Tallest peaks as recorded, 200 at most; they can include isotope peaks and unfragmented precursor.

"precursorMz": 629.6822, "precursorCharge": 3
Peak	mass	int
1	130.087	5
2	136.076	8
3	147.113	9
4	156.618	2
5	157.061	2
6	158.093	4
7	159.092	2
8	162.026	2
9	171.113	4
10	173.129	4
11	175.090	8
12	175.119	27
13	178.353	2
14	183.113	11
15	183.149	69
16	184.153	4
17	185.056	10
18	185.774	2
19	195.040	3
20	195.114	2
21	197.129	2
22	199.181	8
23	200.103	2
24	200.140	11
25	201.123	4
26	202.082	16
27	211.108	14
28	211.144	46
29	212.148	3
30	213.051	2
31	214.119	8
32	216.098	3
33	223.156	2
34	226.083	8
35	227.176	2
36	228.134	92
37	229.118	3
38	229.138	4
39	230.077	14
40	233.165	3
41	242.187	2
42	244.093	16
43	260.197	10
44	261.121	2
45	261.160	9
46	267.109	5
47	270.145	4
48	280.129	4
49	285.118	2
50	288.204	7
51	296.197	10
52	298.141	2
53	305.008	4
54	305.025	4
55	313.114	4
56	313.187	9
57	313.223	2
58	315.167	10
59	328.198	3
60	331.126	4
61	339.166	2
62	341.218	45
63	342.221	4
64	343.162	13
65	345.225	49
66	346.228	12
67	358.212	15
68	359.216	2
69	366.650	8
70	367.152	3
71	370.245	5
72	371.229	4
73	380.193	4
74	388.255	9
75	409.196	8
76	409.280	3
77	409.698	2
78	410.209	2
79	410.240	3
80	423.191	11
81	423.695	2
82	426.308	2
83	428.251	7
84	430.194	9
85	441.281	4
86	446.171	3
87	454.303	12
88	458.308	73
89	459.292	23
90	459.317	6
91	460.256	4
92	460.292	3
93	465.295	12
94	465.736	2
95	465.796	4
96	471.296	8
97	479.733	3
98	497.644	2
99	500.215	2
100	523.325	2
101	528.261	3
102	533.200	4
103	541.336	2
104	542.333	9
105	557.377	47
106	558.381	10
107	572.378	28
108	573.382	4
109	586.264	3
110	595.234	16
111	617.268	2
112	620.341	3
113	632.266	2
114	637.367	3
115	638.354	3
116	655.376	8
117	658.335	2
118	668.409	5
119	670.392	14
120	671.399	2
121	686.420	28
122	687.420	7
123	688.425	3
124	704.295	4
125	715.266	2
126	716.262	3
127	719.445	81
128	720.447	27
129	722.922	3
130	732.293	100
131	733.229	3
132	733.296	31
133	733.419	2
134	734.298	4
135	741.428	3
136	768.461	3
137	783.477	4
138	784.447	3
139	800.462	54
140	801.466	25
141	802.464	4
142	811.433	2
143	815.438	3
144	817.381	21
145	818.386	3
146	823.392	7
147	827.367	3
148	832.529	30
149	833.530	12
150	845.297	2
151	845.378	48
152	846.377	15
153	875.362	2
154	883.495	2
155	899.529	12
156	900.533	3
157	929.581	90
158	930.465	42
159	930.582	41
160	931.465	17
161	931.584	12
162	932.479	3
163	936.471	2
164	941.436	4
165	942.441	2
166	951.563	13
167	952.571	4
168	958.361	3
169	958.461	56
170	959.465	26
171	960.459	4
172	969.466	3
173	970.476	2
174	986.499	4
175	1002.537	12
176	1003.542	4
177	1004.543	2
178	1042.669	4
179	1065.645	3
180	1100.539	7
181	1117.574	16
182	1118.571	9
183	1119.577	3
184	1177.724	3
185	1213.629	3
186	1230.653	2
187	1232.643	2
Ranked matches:
* DNTIEHLLPLFLAQLK and a sodium ion in place of a proton (+21.982 Da), position not fixed by the fragments, probability 0.90
Source protein: Serine/threonine-protein phosphatase 2A 65 kDa regulatory subunit A alpha isoform (Ppp2r1a, Q76MZ3) | Protein positions: 359-374 | Species: Mus musculus | Measured neutral mass: 1886.025 Da
Labelled peaks: 732.293 [b_6], 929.581 [y_8], 719.445 [y_6], 958.461 [b_8], 845.378 [b_7], 930.465 [a_8], 930.582 [y_8 isotope], 733.296 [b_6 isotope], 832.529 [y_7], 572.378 [y_5], 720.447 [y_6 isotope], 959.465 [b_8 isotope], 459.292 [y_4], 817.381 [a_7], 931.465 [a_8 isotope], 202.082 [a_2], 595.234 [b_5], 846.377 [b_7 isotope], 358.212 [int PLF], 230.077 [b_2], 670.392 [int PLFLAQ], 833.530 [y_7 isotope], 465.295 [y_8++], 931.584 [y_8 2nd isotope], 423.191 [b_7++], 260.197 [y_2], 388.255 [y_3], 147.113 [y_1], 313.187 [int LAQ], 542.333 [int PLFLA], 366.650 [b_6++], 471.296 [int LPLF], 370.245 [y_3-H2O], 130.087 [y_1-NH3], 441.281 [y_4-H2O], 331.126 [b_3], 371.229 [y_3-NH3], 941.436 [b_8-NH3], 734.298 [b_6 2nd isotope], 313.114 [b_3-H2O], 465.796 [y_8++ isotope], 704.295 [a_6], 460.256 [int FLAQ], 573.382 [y_5 isotope], 1042.669 [y_9], 818.386 [a_7 isotope], 460.292 [y_4 isotope], 367.152 [b_6++ isotope], 827.367 [b_7-H2O], 479.733 [b_8++], 528.261 [b_9++], 423.695 [b_7++ isotope], 658.335 [b_11++], 942.441 [b_8-NH3 isotope], 715.266 [b_6-NH3], 242.187 [y_2-H2O], 359.216 [int PLF isotope], 671.399 [int PLFLAQ isotope], 213.051 [b_2-NH3]

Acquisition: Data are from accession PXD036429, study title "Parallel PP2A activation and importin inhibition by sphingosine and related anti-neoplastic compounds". Material from Mus musculus was analysed. Recombinant protein UV-crosslinked with 893-diazirine, trypsin digested; nanoLC C18 (5-35% acetonitrile, 0.2% formic acid), data-dependent HCD MS/MS on Q Exactive HF. Recorded for this sample: material: recombinant PPP2R1A protein; treatment: 893-diazirine UV crosslinking; dose: 10 µM probe. The protease here was trypsin. Fragmentation by HCD; spectra measured on Q Exactive HF.